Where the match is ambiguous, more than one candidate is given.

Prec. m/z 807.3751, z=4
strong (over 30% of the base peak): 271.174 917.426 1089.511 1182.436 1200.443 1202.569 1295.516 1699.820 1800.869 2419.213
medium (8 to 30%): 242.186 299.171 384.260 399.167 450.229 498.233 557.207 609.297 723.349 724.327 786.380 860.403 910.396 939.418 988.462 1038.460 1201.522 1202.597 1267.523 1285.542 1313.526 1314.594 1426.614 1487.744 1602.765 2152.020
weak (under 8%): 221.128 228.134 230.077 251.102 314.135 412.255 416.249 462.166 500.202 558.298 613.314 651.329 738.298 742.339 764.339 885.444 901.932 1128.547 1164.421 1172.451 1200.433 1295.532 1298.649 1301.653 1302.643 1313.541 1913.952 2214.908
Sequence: (cam)-DGSFHHTC(cam)GGSLITPDWVLTAGHC(cam)ISTSR 0.55; alternatively D(cam)GSFHHTC(cam)GGSLITPDWVLTAGHC(cam)ISTSR 0.10
Observed mass: 3225.471 Da
Ions assigned for the first candidate: y(15)+ 1699.82 | b(11)-H2O+ 1182.44 | y(10)+ 1089.51 | b(11)+ 1200.44 | y(8)+ 917.43 | y(16)+ 1800.87 | b(12)-H2O+ 1295.52 | y(9)+ 988.46 | b(12)+ 1313.53 | int(PDW) 399.17 | y(13)+ 1487.74 | y(7)+ 860.40 | a(12)+ 1285.54 | y(6)+ 723.35 | b(13)+ 1426.61 | y(14)+ 1602.77 | int(PDWV) 498.23 | b(10)++ 557.21 | y(4)+ 450.23 | y(11)+ 1202.60 | y(17)+ 1913.95 | y(12)+ 1301.65 | b(2)+ 230.08 | a(11)+ 1172.45 | b(6)+ 738.30 | b(14)++ 764.34 | y(12)++ 651.33 | int(TPD) 314.14

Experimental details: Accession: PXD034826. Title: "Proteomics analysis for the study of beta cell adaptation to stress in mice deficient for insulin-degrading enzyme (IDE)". The sample was sourced from Mus musculus. Recorded for this sample: strain: NOD; material: pancreatic islets. Protein digestion was performed with trypsin. Recorded on timsTOF. Charge deconvolution was applied to those fragments whose charge was readable.